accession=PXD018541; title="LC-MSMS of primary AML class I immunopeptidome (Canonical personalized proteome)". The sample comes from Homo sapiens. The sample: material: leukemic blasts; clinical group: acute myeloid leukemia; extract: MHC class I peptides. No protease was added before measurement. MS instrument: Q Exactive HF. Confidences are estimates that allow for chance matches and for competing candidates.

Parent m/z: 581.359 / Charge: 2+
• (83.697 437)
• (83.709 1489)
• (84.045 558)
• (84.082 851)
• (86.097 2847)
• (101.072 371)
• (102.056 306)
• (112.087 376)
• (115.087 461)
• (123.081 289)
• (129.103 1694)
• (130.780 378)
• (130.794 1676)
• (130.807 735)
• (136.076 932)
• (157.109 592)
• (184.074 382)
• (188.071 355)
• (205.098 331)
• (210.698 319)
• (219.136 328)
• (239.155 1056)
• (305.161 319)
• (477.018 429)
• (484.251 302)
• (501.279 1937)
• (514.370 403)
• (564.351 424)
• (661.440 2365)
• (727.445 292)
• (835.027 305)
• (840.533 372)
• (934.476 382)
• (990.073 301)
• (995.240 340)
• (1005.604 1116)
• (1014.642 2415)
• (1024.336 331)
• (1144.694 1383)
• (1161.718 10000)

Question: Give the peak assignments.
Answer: K-NH3 immonium at 84.082 | L/I immonium at 86.097 | R-NH3 immonium at 112.087 | y2-NH3 at 305.161 | b4-NH3 at 484.251 | b4 at 501.279 | y5 at 661.440 | b6 at 727.445 | b7 at 840.533 | y8 at 1005.604 | precursor at 1161.718

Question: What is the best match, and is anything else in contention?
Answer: RTKDILIRF - 99%

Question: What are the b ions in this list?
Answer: b4, b6 and b7.

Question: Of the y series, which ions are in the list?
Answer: y5 and y8.

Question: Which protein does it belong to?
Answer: Heparan-alpha-glucosaminide N-acetyltransferase (HGSNAT, Q68CP4), residues 527 to 535.

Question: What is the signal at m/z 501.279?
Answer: m/z 501.279 corresponds to b4, i.e. the first 4 residues (RTKD), charge 1+.